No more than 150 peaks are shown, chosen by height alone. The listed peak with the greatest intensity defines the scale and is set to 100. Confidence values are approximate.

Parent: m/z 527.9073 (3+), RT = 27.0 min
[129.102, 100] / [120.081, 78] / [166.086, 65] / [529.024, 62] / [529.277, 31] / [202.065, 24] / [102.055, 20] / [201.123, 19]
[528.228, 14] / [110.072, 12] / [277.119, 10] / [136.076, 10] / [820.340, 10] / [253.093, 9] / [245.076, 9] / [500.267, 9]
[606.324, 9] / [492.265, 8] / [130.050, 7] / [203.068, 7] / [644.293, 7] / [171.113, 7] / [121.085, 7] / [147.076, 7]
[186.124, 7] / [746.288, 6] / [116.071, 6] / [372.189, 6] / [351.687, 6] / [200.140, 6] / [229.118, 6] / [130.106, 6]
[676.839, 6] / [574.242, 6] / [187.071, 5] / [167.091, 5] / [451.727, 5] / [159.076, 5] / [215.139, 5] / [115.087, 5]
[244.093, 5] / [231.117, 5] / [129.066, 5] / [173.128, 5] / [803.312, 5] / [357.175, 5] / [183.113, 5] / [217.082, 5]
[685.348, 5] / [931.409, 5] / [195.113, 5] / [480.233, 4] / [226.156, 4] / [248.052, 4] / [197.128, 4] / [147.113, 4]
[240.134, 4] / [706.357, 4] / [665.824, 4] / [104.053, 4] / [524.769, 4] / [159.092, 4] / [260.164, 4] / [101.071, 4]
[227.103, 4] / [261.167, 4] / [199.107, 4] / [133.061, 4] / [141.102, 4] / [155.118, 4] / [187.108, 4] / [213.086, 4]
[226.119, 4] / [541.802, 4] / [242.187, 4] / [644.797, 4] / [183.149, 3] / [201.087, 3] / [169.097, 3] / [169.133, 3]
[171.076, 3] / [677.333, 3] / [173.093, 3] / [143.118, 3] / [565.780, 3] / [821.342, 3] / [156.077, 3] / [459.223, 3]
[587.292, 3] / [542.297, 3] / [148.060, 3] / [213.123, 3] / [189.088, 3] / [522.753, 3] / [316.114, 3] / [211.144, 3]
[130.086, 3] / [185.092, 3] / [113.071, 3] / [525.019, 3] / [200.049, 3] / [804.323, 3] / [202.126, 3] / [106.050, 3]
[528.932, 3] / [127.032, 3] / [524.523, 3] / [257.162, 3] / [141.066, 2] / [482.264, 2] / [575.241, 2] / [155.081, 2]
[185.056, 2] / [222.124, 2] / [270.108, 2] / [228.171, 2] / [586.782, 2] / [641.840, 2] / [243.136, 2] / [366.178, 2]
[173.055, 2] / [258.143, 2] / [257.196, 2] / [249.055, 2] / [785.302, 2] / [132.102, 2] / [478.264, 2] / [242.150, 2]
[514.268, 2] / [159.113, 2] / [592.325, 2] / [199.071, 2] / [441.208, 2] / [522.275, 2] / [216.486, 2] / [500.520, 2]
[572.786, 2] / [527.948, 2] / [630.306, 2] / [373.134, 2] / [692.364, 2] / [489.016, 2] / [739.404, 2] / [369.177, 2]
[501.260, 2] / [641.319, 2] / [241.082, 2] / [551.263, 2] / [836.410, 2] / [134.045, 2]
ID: KAGDSDGDGKIGADEF (secure, 99%)
Formula: C65H100N18O28
Calculated monoisotopic mass: 1580.6954 Da
Precursor error: +2.9 ppm
From protein: Parvalbumin (D2KQG1)
Protein positions: 88-103
Peak annotations:
Imm-E 102.055
b3-18^2 120.081
y1 166.086
y1 iso1 167.091
b2-17 183.113
b2 200.140
b3-17 240.134
IGA internal 242.150
AGD internal 244.093
b3 257.162
y2-18 277.119
ADE internal 316.114
IGAD internal 357.175
b4 372.189
GADE internal 373.134
b5-18 441.208
b5 459.223
b11^2 522.753
b12^2 551.263
b6 574.242
b6 iso1 575.241
b13^2 586.782
b14^2 644.293
b14^2 iso1 644.797
b8 746.288
b9-18 785.302
b9 803.312
y8 836.410
b10 931.409

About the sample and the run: The biological source of the sample is Siniperca chuatsi. Experimental condition: material: fermented fish (Chouguiyu); treatment: spontaneous fermentation; time: 8 days fermentation; extract: peptide extract (0.01 M HCl, ethanol deproteinised). There was no protease digestion in this experiment. Acquired on Q Exactive HF with HCD.